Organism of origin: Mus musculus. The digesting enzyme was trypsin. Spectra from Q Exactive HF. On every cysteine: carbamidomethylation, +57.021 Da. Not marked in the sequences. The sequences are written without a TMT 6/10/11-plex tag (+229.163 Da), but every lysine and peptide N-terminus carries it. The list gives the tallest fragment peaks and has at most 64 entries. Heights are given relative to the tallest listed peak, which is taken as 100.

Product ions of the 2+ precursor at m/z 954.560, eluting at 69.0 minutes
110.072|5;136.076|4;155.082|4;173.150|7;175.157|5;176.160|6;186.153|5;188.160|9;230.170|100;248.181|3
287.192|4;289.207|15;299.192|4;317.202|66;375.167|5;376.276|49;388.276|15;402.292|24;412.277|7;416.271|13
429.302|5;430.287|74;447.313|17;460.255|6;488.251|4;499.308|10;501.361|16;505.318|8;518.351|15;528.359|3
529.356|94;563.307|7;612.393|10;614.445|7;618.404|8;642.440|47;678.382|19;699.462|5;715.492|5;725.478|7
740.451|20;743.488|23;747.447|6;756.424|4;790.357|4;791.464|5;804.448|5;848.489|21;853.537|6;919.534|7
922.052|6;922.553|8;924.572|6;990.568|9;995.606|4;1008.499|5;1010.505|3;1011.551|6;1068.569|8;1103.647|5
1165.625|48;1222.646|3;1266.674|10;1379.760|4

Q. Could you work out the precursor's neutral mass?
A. 1907.105 Da [(m/z − 1.00728) × 2].

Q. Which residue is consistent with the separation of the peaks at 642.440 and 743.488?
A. Between the peaks lies a gap of 101.048, matching threonine (T), for which the residue mass is 101.048.

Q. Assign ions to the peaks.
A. 376.276: y(1) +K, 447.313: y(2) +A, 518.351: y(3) +A, 678.382: y(4) +C, 791.464: y(5) +L, 848.489: y(6) +G, 1011.551: y(7) +Y, 1068.569: y(8) +G, 1165.625: y(9) +P, 1266.674: y(10) +T, 1379.760: y(11) +I, 317.202: b(1) +S, 430.287: b(2) +I, 529.356: b(3) +V, 642.440: b(4) +I, 743.488: b(5) +T, 429.302: y(2)-18, 412.277: b(2)-18, 725.478: b(5)-18, 289.207: a(1), 402.292: a(2), 501.361: a(3), 614.445: a(4), 715.492: a(5), 155.082: internal-PG, 375.167: internal-PGYG, 488.251: internal-PGYGL, 136.076: imm. Y, 230.170: intact tag

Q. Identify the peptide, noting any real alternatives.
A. SIVITPGYGLCAAK
Est. probability: 99%
Could also be: none

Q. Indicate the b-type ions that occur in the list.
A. b1, b2, b3, b4 and b5.